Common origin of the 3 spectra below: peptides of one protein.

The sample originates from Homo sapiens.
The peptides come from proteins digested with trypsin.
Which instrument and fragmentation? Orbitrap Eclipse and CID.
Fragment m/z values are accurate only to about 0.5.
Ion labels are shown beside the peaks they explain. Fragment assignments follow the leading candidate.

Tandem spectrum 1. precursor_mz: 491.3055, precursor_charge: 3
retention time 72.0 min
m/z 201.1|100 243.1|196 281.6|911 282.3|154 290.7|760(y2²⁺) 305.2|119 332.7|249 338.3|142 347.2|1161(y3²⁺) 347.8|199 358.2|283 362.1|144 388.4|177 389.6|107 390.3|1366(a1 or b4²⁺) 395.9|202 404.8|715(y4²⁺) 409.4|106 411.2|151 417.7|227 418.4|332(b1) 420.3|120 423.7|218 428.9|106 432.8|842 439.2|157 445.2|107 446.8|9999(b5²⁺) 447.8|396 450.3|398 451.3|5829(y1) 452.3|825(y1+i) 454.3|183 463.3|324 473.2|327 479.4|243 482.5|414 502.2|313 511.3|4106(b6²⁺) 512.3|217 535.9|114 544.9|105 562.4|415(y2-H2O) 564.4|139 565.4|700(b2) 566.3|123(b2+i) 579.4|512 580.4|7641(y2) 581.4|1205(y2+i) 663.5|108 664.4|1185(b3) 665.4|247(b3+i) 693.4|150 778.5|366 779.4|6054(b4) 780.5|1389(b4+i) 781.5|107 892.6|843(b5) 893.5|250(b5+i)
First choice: [TMTpro]-IFVDIEK[TMTpro]
Confidence: 0.99
Next best: none

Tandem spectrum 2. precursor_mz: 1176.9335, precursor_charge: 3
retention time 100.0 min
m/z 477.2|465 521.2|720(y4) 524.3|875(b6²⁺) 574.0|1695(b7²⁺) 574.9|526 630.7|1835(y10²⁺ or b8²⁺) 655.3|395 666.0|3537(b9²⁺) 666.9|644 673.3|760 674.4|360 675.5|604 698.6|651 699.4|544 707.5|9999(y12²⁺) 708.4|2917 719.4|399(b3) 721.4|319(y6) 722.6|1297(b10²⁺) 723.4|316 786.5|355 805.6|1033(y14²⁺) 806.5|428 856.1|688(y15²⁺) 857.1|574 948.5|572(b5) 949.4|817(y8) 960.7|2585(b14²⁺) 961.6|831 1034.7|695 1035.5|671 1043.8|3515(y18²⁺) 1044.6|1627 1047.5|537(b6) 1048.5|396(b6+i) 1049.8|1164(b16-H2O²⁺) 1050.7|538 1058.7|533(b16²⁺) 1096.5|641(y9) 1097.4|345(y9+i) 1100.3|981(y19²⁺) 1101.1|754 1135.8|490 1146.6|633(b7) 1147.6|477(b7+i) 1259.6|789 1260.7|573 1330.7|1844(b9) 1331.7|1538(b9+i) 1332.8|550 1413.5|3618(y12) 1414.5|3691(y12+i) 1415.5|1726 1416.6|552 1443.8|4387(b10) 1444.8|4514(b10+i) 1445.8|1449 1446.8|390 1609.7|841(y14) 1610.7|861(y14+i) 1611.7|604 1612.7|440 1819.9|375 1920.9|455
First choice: [TMTpro]-WIDTQVVLALPYDTPVPGYM[Oxidation]NNTVNTMR
Confidence: 0.99
Next best: none

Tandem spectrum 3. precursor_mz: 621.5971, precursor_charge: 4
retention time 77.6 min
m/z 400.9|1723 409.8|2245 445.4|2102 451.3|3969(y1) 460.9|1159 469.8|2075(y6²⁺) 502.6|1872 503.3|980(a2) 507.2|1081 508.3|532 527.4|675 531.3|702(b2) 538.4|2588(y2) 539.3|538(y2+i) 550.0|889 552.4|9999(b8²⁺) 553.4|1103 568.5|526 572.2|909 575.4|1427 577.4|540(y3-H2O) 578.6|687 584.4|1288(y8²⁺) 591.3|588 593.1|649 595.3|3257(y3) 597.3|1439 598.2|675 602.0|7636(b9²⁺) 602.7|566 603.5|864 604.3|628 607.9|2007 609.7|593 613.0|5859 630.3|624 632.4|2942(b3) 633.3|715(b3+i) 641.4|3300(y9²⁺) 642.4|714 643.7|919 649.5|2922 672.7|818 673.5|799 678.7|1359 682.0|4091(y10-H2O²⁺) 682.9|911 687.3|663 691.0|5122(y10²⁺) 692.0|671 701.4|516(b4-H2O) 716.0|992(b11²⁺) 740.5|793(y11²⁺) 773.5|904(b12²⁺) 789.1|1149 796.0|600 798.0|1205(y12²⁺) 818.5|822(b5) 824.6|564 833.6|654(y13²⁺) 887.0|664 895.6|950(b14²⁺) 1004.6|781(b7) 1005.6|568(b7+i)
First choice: [TMTpro]-LITSVADVVNNDPM[Oxidation]VGSK[TMTpro]
Confidence: 0.99
Next best: none

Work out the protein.
Glycogen phosphorylase, liver form (PYGL, P06737).

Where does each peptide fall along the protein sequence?
WIDTQVVLALPYDTPVPGYMNNTVNTMR (216-243), IFVDIEK (353-359), LITSVADVVNNDPMVGSK (623-640).

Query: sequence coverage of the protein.
53/847 residues (6%).